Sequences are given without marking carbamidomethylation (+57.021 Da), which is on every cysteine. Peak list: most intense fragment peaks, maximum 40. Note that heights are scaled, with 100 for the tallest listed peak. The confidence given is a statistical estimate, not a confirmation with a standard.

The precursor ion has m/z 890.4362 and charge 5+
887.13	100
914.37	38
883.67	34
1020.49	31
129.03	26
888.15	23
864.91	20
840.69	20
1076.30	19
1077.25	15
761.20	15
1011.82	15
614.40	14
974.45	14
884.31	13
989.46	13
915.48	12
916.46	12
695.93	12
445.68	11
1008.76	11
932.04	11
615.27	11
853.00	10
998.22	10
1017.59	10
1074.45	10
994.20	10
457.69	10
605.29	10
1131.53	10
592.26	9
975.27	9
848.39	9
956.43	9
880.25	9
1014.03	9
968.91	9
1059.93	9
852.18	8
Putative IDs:
#1 REYQQQGVTHYGQQALQHQQQQQQAGQQTKPPKDESNK - probable, 90%
Mods: none
Calculated monoisotopic mass: 4447.1402 Da
Share of listed intensity explained: 50%
Bonds covered: 10 of 37
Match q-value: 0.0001
Species: Drosophila melanogaster
Assigned peaks:
887.13	100 = prec-18^5
914.37	38 = y8
883.67	34 = ?
1020.49	31 = y27^3 or y18^2
129.03	26 = a1 or y1-18
888.15	23 = ?
864.91	20 = ?
840.69	20 = ?
1076.30	19 = ?
1077.25	15 = ?
761.20	15 = b19^3
1011.82	15 = ?
614.40	14 = b10^2
974.45	14 = ?
884.31	13 = ?
989.46	13 = b8
915.48	12 = y8 iso1
916.46	12 = ?
695.93	12 = b11^2
445.68	11 = b7^2
1008.76	11 = b17^2
932.04	11 = b23^3
615.27	11 = ?
853.00	10 = ?
998.22	10 = ?
1017.59	10 = ?
1074.45	10 = ?
994.20	10 = ?
457.69	10 = y8^2
605.29	10 = ?
1131.53	10 = ?
592.26	9 = y5
975.27	9 = ?
848.39	9 = ?
956.43	9 = y17^2
880.25	9 = ?
1014.03	9 = ?
968.91	9 = ?
1059.93	9 = ?
852.18	8 = ?

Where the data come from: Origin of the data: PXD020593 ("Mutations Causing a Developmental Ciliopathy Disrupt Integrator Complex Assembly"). Organisms in this study: Drosophila melanogaster and Homo sapiens. Experimental condition: strain: S2. The enzyme used for digestion was trypsin. Mass spectrometer: Orbitrap Fusion. Fragment m/z values are accurate only to about 0.5.